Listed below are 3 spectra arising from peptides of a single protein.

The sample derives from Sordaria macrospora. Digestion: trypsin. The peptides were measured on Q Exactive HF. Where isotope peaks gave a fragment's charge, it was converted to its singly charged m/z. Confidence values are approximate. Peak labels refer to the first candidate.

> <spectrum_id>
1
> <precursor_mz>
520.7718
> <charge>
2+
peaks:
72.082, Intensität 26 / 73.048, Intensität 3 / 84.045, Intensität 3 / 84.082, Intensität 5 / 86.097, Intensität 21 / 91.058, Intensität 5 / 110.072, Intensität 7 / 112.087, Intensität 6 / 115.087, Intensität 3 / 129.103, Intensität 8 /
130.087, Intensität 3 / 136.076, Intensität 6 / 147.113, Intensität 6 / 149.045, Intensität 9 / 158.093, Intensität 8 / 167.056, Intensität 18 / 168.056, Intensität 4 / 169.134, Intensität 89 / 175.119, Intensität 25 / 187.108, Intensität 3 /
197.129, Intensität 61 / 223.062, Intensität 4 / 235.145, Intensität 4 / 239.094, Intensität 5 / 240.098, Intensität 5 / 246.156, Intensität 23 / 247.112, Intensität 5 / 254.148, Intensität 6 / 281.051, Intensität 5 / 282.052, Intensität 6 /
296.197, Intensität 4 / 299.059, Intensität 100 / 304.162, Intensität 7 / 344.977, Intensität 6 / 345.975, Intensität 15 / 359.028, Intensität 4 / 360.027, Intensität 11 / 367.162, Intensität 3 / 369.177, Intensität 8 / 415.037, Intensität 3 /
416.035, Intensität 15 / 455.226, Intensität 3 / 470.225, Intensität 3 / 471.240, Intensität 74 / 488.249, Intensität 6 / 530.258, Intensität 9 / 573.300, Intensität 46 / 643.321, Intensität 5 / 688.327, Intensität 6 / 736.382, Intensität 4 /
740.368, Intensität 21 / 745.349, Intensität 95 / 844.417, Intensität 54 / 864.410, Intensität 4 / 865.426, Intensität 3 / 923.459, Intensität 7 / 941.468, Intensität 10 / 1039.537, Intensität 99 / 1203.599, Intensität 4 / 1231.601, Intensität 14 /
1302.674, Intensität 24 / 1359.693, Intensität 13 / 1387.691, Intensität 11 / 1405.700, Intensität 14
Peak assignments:
- 175.12: y1 +R
- 246.16: y2 +A
- 573.30: y5 +TPE
- 688.33: y6 +D
- 745.35: y7 +G
- 844.42: y8 +V
- 941.47: y9 +P
- 471.24: y9^2+
- 197.13: b2 +VP
- 296.20: b3 +V
- 158.09: y1-NH3
- 455.23: y4-NH3
- 923.46: y9-H2O
- 169.13: a2
- 254.15: internal PVG
- 369.18: internal PVGD
- 470.23: internal PVGDT
- 72.08: imm V
- 84.05: imm E-H2O
- 112.09: imm R-NH3
Leading candidate: VPVGDTPEAR
Posterior probability: 0.99

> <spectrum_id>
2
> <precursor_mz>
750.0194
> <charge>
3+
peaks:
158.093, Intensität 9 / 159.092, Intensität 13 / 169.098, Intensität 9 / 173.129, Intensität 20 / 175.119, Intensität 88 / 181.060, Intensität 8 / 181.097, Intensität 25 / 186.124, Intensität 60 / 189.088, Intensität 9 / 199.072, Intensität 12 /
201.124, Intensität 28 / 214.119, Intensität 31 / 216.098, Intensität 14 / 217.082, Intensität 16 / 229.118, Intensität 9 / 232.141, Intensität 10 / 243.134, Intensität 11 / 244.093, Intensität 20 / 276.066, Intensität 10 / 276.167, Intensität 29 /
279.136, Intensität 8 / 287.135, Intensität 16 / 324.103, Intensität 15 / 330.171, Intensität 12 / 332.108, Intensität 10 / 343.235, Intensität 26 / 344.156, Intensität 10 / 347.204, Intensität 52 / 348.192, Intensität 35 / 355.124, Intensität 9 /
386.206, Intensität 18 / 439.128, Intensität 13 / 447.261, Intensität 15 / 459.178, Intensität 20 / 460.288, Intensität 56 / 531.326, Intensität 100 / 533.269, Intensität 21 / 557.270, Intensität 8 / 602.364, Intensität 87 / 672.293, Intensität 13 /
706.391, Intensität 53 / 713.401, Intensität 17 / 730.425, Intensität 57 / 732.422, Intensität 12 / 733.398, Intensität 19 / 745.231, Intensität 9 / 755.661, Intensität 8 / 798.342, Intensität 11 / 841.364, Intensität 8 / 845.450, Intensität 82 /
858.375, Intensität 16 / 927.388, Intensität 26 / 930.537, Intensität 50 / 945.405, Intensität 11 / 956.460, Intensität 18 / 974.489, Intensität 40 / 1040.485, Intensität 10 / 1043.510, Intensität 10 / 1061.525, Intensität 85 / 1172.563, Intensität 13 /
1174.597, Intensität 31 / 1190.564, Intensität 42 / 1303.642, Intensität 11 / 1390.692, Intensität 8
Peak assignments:
- 175.12: y1 +R
- 276.17: y2 +T
- 347.20: y3 +A
- 460.29: y4 +L
- 531.33: y5 +A
- 602.36: y6 +A
- 730.43: y7 +Q
- 845.45: y8 +D
- 974.49: y9 +E
- 1061.53: y10 +S
- 1190.56: y11 +E
- 1303.64: y12 +L
- 1390.69: y13 +S
- 214.12: b2 +NV
- 557.27: b5 +SQQ
- 672.29: b6 +D
- 858.38: b7 +W
- 945.41: b8 +S
- 158.09: y1-NH3
- 713.40: y7-NH3
- 1043.51: y10-H2O
- 1172.56: y11-H2O
- 927.39: b8-H2O
- 1040.49: b9-H2O
- 186.12: a2
- 173.13: internal SL-CO
- 189.09: internal ES-CO
- 199.07: internal ES-H2O
- 201.12: internal SL
- 216.10: internal SQ
- 217.08: internal ES
- 243.13: internal LE
- 244.09: internal QD
- 332.11: internal SED
- 344.16: internal SQQ
- 159.09: imm W
Leading candidate: NVSQQDWSLESEDQAALATR
Posterior probability: 0.99

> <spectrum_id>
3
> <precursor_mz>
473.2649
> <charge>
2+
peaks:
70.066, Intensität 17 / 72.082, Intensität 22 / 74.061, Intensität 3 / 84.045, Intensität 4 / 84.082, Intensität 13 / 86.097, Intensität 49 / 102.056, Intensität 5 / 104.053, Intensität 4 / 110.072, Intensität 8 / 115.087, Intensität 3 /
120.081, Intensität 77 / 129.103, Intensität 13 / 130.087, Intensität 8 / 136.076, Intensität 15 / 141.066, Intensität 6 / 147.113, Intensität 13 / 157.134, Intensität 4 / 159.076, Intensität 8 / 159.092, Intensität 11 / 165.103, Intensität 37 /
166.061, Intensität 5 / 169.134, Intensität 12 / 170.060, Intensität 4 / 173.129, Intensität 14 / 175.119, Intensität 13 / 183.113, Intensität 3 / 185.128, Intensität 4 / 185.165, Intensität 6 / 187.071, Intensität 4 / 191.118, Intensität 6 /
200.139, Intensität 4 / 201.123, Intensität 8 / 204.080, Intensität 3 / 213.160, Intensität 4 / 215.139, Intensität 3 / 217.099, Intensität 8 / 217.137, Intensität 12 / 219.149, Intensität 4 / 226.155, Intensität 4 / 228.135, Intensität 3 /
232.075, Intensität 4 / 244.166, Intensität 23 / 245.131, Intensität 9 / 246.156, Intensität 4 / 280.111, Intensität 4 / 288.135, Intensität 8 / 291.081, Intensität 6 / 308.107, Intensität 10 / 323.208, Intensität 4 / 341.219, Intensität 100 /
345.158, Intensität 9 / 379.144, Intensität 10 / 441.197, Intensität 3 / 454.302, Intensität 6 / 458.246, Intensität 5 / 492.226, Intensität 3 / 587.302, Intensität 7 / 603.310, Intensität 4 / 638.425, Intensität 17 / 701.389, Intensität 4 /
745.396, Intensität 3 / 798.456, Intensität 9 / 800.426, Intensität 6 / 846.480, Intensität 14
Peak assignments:
- 147.11: y1 +K
- 244.17: y2 +P
- 341.22: y3 +P
- 454.30: y4 +L
- 638.43: y6 +AL
- 798.46: y7 +C(cam)
- 308.11: b2 +FC(cam)
- 379.14: b3 +A
- 492.23: b4 +L
- 129.10: y1-H2O
- 130.09: y1-NH3
- 226.16: y2-H2O
- 323.21: y3-H2O
- 587.30: b5-H2O
- 280.11: a2
- 157.13: internal AL-CO
- 185.13: internal AL
- 204.08: internal C(cam)A-CO
- 232.08: internal C(cam)A
- 345.16: internal C(cam)AL
- 458.25: internal C(cam)ALL
- 70.07: imm P
- 84.08: imm K-NH3
- 86.10: imm L/I
- 120.08: imm F
Leading candidate: FC(cam)ALLPPK
Posterior probability: 0.99

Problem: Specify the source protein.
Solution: RNB domain-containing protein (SMACR_07544, A0A8S8ZWR5).

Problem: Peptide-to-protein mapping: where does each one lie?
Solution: NVSQQDWSLESEDQAALATR (717-736), FCALLPPK (805-812), VPVGDTPEAR (1293-1302).

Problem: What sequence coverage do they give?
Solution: 3% of the protein: 38 of 1357 residues.